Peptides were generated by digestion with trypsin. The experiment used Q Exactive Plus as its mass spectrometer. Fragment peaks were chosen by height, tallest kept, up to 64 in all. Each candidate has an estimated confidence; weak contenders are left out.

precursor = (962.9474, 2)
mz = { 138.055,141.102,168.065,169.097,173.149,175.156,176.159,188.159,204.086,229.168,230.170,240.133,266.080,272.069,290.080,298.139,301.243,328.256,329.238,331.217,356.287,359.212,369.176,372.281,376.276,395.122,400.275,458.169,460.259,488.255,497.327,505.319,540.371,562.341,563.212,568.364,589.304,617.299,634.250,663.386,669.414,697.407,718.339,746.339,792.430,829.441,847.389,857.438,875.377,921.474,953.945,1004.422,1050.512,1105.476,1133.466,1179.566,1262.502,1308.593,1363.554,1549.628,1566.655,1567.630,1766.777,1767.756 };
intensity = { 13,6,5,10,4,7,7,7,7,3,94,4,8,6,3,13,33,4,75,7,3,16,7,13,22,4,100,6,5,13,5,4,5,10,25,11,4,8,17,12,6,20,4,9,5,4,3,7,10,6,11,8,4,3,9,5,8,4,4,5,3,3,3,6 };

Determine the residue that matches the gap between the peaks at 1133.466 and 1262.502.
Gap of 129.036 observed, consistent with residue mass 129.043 for glutamate (E).

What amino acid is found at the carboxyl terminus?
Lysine (K).

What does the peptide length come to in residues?
12 residues long.

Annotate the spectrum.
y(1) +K(tmt) = 376.276; y(2) +E = 505.319; y(3) +G = 562.341; y(4) +T = 663.386; y(5) +E = 792.430; y(6) +E = 921.474; y(7) +E = 1050.512; y(8) +E = 1179.566; y(9) +E = 1308.593; b(1) +(tmt)-E = 359.212; b(2) +E = 488.255; b(3) +E = 617.299; b(4) +E = 746.339; b(5) +E = 875.377; b(6) +E = 1004.422; b(7) +E = 1133.466; b(8) +E = 1262.502; b(9) +T = 1363.554; b(11) +GE = 1549.628; a(1) = 331.217; a(2) = 460.259; a(3) = 589.304; a(4) = 718.339; a(5) = 847.389; a(7) = 1105.476; parent-H2O 2+ = 953.945; intact tag = 230.170

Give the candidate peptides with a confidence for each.
(tmt)-EEEEEEEETGEK(tmt) (0.99)

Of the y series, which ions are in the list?
y1, y2, y3, y4, y5, y6, y7, y8 and y9.

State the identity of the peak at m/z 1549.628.
The m/z 1549.628 peak is b(11), meaning the first 11 residues (EEEEEEEETGE), charge 1+.